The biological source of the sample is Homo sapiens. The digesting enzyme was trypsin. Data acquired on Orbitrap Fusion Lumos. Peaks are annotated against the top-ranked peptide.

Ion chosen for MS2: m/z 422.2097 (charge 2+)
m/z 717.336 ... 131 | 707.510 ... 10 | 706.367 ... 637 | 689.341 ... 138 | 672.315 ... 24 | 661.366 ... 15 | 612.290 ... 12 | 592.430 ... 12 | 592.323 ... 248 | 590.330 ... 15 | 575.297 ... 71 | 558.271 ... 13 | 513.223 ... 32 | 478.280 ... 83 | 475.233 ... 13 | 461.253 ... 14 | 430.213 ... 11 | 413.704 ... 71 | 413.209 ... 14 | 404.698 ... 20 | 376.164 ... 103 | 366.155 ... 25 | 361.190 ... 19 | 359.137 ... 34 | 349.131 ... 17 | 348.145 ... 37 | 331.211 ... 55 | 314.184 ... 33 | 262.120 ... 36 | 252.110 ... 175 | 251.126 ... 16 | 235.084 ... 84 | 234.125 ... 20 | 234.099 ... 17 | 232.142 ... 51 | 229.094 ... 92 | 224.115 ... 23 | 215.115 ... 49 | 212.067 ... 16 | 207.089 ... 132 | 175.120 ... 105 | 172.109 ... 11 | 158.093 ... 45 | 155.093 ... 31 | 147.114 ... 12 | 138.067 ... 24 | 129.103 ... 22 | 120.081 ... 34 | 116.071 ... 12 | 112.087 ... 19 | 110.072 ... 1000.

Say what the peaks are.
110.072 [imm H], 112.087 [imm R-NH3], 120.081 [imm F], 158.093 [y1-NH3], 175.120 [y1], 215.115 [y2-NH3], 224.115 [a2], 229.094 [int NN], 232.142 [y2], 234.099 [b2-H2O], 234.125 [int NF-CO], 235.084 [b2-NH3], 252.110 [b2], 262.120 [int NF], 314.184 [y3-NH3], 331.211 [y3], 348.145 [b3-H2O], 349.131 [b3-NH3], 361.190 [int NFV], 366.155 [b3], 376.164 [int NNF], 413.209 [prec-H2O^2], 413.704 [prec-NH3^2], 461.253 [y4-NH3], 475.233 [int NNFV], 478.280 [y4], 513.223 [b4], 575.297 [y5-NH3], 592.323 [y5], 612.290 [b5], 689.341 [y6-NH3], 706.367 [y6]

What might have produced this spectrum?
HNNFVGR - fairly high, 90%

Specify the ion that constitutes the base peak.
The peak at m/z 110.072 is imm H: the immonium ion of histidine.

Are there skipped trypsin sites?
No missed cleavages.

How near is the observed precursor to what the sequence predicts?
Calc. m/z 422.2146, error -11.7 ppm.

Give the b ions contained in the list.
b2, b3, b4 and b5.